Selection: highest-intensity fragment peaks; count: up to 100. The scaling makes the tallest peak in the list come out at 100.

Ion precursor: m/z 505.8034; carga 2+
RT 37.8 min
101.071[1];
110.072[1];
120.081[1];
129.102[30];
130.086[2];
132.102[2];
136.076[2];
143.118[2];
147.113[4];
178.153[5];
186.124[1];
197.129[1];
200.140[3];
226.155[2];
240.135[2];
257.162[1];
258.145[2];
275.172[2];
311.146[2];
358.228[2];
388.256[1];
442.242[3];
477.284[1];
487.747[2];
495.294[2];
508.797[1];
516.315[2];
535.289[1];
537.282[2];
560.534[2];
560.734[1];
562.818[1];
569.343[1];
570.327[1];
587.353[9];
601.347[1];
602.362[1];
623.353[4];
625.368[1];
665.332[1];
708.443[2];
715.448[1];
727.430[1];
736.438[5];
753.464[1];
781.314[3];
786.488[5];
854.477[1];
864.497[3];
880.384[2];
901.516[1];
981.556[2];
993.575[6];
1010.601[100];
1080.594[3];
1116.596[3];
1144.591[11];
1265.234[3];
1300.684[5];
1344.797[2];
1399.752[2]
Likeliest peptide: (pyro)-QLAKAQLQK (high, 99%)
Chemical formula: C45H79N13O13
Calculated monoisotopic mass: 1009.5920 Da
Precursor mass error: +0.2 ppm
Share of listed intensity explained: 68%
Cleavages seen: 7 of 8
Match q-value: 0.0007
Protein match: Clathrin heavy chain 1 (CLTC, Q00610)
Location: 1110-1118
Organism: Homo sapiens
Neutral mass: 1009.592 Da
Residues whose order the peaks leave open: Q1-L2
Ions assigned: 101.07 -> imm. Q, 129.10 -> y1-H2O, 130.09 -> y1-NH3, 147.11 -> y1, 197.13 -> a2, 257.16 -> y2-H2O, 258.15 -> y2-NH3, 275.17 -> y2, 358.23 -> y6^2, 388.26 -> y3, 477.28 -> b5-H2O, 495.29 -> b5, 516.32 -> y4, 570.33 -> y5-NH3, 587.35 -> y5, 623.35 -> b6, 708.44 -> a7, 715.45 -> y6, 736.44 -> b7, 786.49 -> y7, 864.50 -> b8, 1010.60 -> precursor

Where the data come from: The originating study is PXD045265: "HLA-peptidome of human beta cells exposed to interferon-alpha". The sample is from Homo sapiens. Experimental condition: strain: ECN90 beta-cell line; material: pancreatic beta cells; treatment: interferon-alpha; fraction: even HPLC fractions pool. There was no protease digestion in this experiment. The instrument in this experiment was Q Exactive HF.